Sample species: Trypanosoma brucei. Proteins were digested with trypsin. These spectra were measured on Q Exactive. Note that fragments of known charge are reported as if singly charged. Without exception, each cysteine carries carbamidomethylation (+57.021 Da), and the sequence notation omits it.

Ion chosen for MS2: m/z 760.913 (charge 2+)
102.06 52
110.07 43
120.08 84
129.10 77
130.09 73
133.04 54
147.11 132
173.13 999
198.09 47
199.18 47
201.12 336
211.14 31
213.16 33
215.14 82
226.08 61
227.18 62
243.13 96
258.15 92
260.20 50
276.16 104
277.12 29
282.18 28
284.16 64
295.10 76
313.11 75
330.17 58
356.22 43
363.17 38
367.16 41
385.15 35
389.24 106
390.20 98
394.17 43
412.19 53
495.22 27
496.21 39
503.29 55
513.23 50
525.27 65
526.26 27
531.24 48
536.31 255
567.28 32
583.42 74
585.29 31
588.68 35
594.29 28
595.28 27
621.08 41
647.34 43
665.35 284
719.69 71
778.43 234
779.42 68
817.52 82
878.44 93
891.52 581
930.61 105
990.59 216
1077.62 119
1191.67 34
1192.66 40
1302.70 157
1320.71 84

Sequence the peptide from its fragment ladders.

The neutral mass is 1519.811 Da for the 2+ precursor at m/z 760.913.

Reading from the C-terminal end, the y series starts at water plus a proton (19.018):
y1 147.11: +128.09 = K
y2 276.16: +129.05 = E
y3 389.24: +113.08 = L/I
y4 536.31: +147.07 = F
y5 665.35: +129.04 = E
y6 778.43: +113.08 = L/I
y7 891.52: +113.09 = L/I
y8 990.59: +99.07 = V
y9 1077.62: +87.03 = S
y10 1191.67: +114.05 = N
y11 1320.71: +129.04 = perhaps E
Gap from the last y ion to MH+: 200.11 = possibly L/I + S, or T + V

We read the b series from the N-terminus, starting from a proton (1.007):
b2 201.12: +200.11 = possibly L/I + S, or T + V
b3 330.17: +129.05 = perhaps E
b5 531.24: +201.07 = possibly N + S

Combined: [gap 200.11][gap 129.05]NSVLLEFLEK. These steps give only the mass of each gap. Each L may be isoleucine.

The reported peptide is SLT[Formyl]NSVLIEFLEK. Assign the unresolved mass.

SL accounts for the 200.11 gap (calc. 200.116).
T[Formyl] accounts for the 129.05 gap (calc. 129.043).
The peptide's calculated mass is 1519.813 Da.

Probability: 0.90
Peak annotations: a2 173.13, y7 891.52, b2 201.12, y5 665.35, y4 536.31, y6 778.43, y8 990.59, y11-H2O 1302.70, y1 147.11, y9 1077.62, y3 389.24, y2 276.16, int(IEF) 390.20, int(LT[Formyl]) 243.13, y2-H2O 258.15, y11 1320.71, immonium F 120.08, int(LT[Formyl]-CO) 215.14, y1-H2O 129.10, y1-NH3 130.09, int(LI) 227.18, b3 330.17, int(LIEF) 503.29, immonium E 102.06, b5-H2O 513.23, b5 531.24, int(LI-CO) 199.18, y5-H2O 647.34, int(LIE) 356.22, y10 1191.67, int(VL) 213.16, int(EF) 277.12